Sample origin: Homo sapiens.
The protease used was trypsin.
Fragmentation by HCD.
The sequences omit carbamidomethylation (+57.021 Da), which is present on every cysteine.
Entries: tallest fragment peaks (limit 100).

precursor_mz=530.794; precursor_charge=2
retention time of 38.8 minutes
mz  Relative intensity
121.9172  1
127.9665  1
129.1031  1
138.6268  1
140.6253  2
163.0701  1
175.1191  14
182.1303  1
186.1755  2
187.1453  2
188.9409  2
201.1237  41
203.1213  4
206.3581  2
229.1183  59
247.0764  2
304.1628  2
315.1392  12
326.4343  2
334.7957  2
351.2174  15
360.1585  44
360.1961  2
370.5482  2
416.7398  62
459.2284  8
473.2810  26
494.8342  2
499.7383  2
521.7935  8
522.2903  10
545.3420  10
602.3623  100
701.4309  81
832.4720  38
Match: DLMVGKLER - high, 99%
Modifications: none; Molecular formula: C45H81N13O14S; Monoisotopic mass: 1059.5747 Da; Bonds covered: 7 of 8; From protein: Protein LZIC (LZIC, Q8WZA0); Protein positions: 116-124; Organism: Homo sapiens; Neutral mass: 1059.573 Da; Order taken from the database: K6-L7
Ions assigned:
mz,ion
175.1191,y1
201.1237,a2
229.1183,b2
304.1628,y2
351.2174,y6 2+
360.1585,b3
416.7398,y7 2+
459.2284,b4
473.2810,y8 2+
521.7935,p-H2O 2+
522.2903,p-H2O 2+ M+1
545.3420,y4
602.3623,y5
701.4309,y6
832.4720,y7